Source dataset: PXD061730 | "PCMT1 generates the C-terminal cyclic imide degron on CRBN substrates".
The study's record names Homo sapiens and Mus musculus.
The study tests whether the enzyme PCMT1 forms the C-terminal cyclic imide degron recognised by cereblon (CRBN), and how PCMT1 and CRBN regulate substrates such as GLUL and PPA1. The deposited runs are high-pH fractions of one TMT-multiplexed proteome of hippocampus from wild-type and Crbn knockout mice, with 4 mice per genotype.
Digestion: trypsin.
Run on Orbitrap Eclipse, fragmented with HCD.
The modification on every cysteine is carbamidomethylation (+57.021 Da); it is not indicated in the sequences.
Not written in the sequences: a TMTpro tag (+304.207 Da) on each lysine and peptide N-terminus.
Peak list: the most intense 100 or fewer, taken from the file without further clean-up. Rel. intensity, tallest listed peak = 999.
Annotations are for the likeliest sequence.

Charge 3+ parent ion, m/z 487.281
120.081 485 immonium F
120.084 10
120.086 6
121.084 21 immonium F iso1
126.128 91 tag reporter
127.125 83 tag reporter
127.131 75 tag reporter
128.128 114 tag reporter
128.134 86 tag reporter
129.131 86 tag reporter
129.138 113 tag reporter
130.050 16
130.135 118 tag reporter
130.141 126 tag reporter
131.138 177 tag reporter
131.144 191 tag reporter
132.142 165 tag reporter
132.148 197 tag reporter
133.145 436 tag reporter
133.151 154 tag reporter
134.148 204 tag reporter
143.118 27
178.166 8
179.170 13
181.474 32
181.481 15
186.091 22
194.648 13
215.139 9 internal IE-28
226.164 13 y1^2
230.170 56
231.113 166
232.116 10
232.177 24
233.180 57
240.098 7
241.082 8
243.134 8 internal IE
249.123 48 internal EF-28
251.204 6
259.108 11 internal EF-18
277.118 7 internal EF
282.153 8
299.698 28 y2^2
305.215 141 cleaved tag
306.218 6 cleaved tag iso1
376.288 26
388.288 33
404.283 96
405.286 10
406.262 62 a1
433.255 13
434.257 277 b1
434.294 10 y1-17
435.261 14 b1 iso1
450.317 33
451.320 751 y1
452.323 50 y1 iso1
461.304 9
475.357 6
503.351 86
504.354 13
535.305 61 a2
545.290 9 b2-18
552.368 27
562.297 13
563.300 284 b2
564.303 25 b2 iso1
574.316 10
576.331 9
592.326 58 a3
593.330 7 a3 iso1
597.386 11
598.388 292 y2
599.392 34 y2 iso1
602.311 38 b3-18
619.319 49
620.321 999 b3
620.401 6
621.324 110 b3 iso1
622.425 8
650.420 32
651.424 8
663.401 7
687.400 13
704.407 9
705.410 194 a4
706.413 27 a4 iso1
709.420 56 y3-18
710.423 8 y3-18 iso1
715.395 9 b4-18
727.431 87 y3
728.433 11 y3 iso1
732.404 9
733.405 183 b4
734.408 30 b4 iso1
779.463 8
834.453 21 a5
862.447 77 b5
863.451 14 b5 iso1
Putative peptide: EEGIEFK, 99%
Theoretical neutral mass: 1458.8215 Da
Intensity explained: 87%
Bond coverage: 6 of 6
From protein: Dihydrolipoyl dehydrogenase, mitochondrial (Dld, O08749)
Protein positions: 411-417
Measured neutral mass: 1458.821 Da
Stretches of unproven order: none